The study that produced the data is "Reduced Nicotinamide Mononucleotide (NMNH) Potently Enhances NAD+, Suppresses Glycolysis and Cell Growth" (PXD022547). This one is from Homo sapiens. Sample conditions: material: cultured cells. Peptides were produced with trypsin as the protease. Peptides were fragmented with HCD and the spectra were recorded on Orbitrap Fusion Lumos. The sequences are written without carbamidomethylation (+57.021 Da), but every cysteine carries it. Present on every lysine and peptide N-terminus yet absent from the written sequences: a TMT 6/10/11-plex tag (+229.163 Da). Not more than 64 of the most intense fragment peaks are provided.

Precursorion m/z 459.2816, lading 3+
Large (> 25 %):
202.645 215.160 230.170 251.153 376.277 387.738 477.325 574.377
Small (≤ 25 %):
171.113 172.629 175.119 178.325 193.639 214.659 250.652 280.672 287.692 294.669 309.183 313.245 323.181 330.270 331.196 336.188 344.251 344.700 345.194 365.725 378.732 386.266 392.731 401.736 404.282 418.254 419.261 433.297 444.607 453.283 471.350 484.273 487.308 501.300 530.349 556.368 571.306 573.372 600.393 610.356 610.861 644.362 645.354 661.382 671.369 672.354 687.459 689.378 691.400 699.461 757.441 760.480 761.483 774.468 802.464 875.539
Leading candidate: RN(+0.98)STIPTK
Reliability: 0.99
Modifications: deamidation on N2; Elemental formula: C54[13C]8H108N14[15N]2O18; Theoretical neutral mass: 1374.8237 Da; Mass error: -0.5 ppm; Explained intensity: 60%; Bond coverage: 7 of 7; Order not shown by the fragments: none
Peak labels:
m/z 193.639: b1++
m/z 230.170: cleaved tag
m/z 251.153: b2++
m/z 287.692: y3++
m/z 294.669: b3++
m/z 336.188: b4-H2O++
m/z 345.194: b4++
m/z 376.277: y1
m/z 392.731: b5-H2O++
m/z 401.736: b5++
m/z 453.283: parent-H2O+++
m/z 477.325: y2
m/z 484.273: b2-NH3
m/z 501.300: b2
m/z 556.368: y3-H2O
m/z 571.306: b3-NH3
m/z 574.377: y3
m/z 661.382: a4
m/z 671.369: b4-H2O
m/z 672.354: b4-NH3
m/z 687.459: y4
m/z 689.378: b4
m/z 774.468: a5
m/z 802.464: b5
m/z 875.539: y6